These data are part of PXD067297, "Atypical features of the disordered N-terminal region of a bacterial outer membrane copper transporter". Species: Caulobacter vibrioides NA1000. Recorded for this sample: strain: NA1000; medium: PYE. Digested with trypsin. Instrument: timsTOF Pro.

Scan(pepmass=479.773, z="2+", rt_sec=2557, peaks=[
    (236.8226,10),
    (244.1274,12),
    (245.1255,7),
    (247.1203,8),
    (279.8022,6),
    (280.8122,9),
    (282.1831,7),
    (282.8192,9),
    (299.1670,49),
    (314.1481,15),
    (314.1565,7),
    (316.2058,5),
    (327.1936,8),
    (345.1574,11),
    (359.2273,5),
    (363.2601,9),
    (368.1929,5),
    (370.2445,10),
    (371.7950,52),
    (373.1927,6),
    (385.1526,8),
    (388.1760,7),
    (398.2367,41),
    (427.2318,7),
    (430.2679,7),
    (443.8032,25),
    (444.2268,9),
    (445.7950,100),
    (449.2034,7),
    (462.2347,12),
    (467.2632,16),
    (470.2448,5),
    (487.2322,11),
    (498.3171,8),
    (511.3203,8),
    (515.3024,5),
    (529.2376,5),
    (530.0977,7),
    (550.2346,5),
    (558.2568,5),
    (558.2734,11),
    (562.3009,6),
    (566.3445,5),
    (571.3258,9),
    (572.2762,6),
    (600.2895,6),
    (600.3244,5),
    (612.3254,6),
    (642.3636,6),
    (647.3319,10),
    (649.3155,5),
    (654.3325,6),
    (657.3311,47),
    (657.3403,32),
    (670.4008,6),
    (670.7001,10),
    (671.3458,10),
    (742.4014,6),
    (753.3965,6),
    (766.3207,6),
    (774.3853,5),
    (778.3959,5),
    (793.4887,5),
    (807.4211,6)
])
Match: VAQVVC[Carbamidomethyl]LAV, probability 0.95
PTMs: carbamidomethylation on C6 | Theoretical neutral mass: 957.5317 Da | Explained intensity: 21% | Cleavages seen: 4 of 8 | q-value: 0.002 | Source protein: Trypsin-like peptidase (CCNA_00135, A0A0H3C3U5) | Location: 269-277 | Residues whose order the peaks leave open: V1-Q3, L7-V9
Peak annotations:
299.1670 b_3
398.2367 b_4
657.3403 b_6
462.2347 y_4
370.2445 a_4
444.2268 y_4-H2O
753.3965 b_7-NH3